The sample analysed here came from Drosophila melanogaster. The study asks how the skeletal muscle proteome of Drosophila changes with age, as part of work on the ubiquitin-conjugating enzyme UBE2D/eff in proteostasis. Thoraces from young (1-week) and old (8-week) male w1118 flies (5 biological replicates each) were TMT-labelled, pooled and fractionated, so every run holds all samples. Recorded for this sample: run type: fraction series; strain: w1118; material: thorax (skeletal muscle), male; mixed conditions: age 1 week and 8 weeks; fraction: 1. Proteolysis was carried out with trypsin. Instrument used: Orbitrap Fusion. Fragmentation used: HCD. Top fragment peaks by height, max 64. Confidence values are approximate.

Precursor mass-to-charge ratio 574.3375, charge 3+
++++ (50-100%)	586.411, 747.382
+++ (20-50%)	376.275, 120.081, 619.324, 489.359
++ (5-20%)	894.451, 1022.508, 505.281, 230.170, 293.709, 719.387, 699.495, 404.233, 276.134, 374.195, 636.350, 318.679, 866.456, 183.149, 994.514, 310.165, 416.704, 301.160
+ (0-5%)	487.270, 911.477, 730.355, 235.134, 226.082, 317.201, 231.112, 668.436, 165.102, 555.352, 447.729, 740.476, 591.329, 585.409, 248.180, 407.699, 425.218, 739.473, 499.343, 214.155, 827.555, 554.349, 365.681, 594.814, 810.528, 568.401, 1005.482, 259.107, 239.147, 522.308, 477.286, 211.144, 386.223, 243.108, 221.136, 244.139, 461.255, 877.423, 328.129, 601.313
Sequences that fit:
1. (tmt)-SSTNQFQIPLK(tmt) (99%)
Mods: a TMT 6/10/11-plex tag on the N-terminus and a TMT 6/10/11-plex tag on K11
Theoretical neutral mass: 1719.9925 Da
Precursor mass error: -1.1 ppm
Measured neutral mass: 1719.991 Da
Order not shown by the fragments: none
Fragment matches: 376.275 [y1]; 489.359 [y2]; 586.411 [y3]; 293.709 [y3^2]; 699.495 [y4]; 827.555 [y5]; 317.201 [b1]; 404.233 [b2]; 505.281 [b3]; 619.324 [b4]; 747.382 [b5]; 894.451 [b6]; 1022.508 [b7]; 568.401 [y3-H2O]; 810.528 [y5-NH3]; 386.223 [b2-H2O]; 487.270 [b3-H2O]; 601.313 [b4-H2O]; 730.355 [b5-NH3]; 877.423 [b6-NH3]; 1005.482 [b7-NH3]; 477.286 [a3]; 591.329 [a4]; 719.387 [a5]; 866.456 [a6]; 994.514 [a7]; 183.149 [internal IP-CO]; 211.144 [internal IP]; 243.108 [internal NQ]; 276.134 [internal QF]; 120.081 [immonium F]; 230.170 [whole tag]